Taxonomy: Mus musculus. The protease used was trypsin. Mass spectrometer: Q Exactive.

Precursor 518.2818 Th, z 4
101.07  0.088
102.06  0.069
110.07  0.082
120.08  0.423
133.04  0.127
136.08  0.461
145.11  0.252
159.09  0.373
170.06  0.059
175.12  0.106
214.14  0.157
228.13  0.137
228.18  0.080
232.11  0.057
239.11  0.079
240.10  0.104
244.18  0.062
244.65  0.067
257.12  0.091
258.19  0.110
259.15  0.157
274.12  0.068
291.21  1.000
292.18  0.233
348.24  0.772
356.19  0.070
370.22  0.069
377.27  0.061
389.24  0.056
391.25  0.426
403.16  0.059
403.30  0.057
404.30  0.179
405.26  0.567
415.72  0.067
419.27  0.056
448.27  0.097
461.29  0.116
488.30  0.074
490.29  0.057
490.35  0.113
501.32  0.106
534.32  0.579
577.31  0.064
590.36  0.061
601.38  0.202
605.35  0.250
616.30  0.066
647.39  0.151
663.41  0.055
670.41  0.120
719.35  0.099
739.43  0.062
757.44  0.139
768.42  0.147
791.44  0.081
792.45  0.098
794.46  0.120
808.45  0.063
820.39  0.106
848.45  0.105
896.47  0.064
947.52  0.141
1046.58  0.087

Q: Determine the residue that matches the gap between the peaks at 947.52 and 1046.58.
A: The gap amounts to 99.06; the matching residue is valine (V) at residue mass 99.07.

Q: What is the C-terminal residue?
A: Lysine, symbol K.

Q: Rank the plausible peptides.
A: [iTRAQ4plex]-VFPLSC[Carbamidomethyl]VVQQYAWGK[iTRAQ4plex] [99%]

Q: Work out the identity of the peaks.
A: 101.07 = imm. Q, 120.08 = imm. F, 133.04 = imm. C(cam), 136.08 = imm. Y, 145.11 = tag ion, 159.09 = imm. W, 228.13 = internal VQ, 244.18 = b1, 257.12 = internal QQ, 259.15 = y3-NH3++, 291.21 = y1, 348.24 = y2, 356.19 = internal VQQ, 391.25 = b2, 488.30 = b3, 534.32 = y3, 601.38 = b4, 605.35 = y4, 670.41 = b5-H2O, 768.42 = y5, 848.45 = b6, 896.47 = y6, 947.52 = b7, 1046.58 = b8

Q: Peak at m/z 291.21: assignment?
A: The signal at m/z 291.21 corresponds to y1, namely the last residue (K), charge 1+.

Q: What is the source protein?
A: Mannose-6-phosphate isomerase (Mpi, Q924M7), residues 6 to 20.